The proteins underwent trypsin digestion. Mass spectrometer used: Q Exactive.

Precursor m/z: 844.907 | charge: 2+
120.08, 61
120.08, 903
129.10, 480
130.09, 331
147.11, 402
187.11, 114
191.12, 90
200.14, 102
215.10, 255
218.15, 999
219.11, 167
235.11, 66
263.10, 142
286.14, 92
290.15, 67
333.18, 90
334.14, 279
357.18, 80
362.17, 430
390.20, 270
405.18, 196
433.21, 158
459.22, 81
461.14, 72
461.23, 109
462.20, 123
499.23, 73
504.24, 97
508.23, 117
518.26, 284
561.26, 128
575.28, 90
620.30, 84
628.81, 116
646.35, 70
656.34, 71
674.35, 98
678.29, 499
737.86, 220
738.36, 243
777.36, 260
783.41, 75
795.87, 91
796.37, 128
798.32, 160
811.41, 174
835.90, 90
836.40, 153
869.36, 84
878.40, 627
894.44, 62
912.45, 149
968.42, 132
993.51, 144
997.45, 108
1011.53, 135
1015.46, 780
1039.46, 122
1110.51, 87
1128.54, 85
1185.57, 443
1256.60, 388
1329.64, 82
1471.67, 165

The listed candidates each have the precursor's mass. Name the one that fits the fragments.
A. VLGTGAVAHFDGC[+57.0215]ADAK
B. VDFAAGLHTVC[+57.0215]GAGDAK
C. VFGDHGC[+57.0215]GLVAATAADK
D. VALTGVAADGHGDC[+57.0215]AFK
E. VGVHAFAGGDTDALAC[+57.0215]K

Final answer: B, VDFAAGLHTVC[+57.0215]GAGDAK. Series b and y, matched ions: 4 for A, 26 for B, 2 for C, 1 for D and 1 for E.

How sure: 99%
What each peak is: 120.08 imm. F, 129.10 y1-H2O, 130.09 y1-NH3, 147.11 y1, 187.11 a2, 191.12 int FA-CO, 200.14 y2-H2O, 215.10 b2, 218.15 y2, 219.11 int FA, 235.11 int DF-CO, 263.10 int DF, 290.15 int FAA, 333.18 y3, 334.14 int DFA, 362.17 b3, 390.20 y4, 405.18 int DFAA, 433.21 b4, 461.23 y5, 499.23 y10-H2O^2, 504.24 b5, 508.23 y10^2, 518.26 y6, 561.26 b6, 628.81 y13^2, 646.35 a7, 656.34 b7-H2O, 674.35 b7, 678.29 y7, 737.86 y15^2, 738.36 y15^2+i, 777.36 y8, 783.41 a8, 811.41 b8, 835.90 parent-H2O^2, 836.40 parent-H2O^2+i, 878.40 y9, 894.44 b9-H2O, 912.45 b9, 993.51 b10-H2O, 997.45 y10-H2O, 1011.53 b10, 1015.46 y10, 1128.54 y11, 1185.57 y12, 1256.60 y13, 1471.67 b15